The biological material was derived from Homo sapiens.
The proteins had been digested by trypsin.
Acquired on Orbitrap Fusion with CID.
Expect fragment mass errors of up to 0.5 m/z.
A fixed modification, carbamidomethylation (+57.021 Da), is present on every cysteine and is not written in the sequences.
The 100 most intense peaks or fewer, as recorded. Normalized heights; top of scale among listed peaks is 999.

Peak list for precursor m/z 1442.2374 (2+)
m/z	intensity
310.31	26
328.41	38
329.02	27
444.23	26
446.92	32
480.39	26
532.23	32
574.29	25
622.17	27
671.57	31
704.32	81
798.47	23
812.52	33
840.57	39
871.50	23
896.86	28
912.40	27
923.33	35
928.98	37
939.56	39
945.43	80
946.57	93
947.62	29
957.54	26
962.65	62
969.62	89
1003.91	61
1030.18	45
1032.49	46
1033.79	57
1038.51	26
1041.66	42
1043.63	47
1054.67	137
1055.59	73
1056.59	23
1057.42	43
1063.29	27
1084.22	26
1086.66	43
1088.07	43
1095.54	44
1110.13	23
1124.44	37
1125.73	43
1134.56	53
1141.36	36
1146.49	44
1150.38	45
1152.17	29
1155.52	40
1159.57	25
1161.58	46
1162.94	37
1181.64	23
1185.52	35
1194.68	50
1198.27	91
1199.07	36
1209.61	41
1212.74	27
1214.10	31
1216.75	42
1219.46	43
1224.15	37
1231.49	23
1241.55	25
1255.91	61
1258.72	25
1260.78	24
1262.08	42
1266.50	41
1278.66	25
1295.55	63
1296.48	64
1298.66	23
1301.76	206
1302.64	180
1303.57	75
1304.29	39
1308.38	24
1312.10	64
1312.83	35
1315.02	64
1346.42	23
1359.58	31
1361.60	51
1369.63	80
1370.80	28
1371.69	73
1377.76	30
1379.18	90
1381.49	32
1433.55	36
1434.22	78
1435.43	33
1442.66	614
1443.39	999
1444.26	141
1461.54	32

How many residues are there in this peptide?
It has 29 residues.

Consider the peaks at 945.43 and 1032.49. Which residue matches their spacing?
The spacing comes out at 87.06. That corresponds to serine (S), residue mass 87.03.

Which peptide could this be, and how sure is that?
KQEGPATQVDSAVGTLPATSPQSTSVQAK, probability 0.98

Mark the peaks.
- y5, 532.23
- y9, 945.43
- y10, 1032.49
- y13, 1301.76
- y22++, 1086.66
- b8, 840.57
- b9, 939.56
- b10, 1054.67
- b12, 1212.74
- b12-H2O, 1194.68
- a8, 812.52
- precursor-H2O++, 1433.55
- precursor-NH3++, 1434.22
- b10 isotope, 1055.59
- y13 isotope, 1302.64

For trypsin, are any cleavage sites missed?
Yes; the enzyme missed 1, after K1.

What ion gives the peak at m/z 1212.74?
m/z 1212.74 = b12; the first 12 residues (KQEGPATQVDSA), charge 1+.

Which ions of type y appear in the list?
y5, y9, y10, y13 and y22.

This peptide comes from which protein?
Isoform 6 of Treacle protein (TCOF1, Q13428-6), residues 1054 to 1082.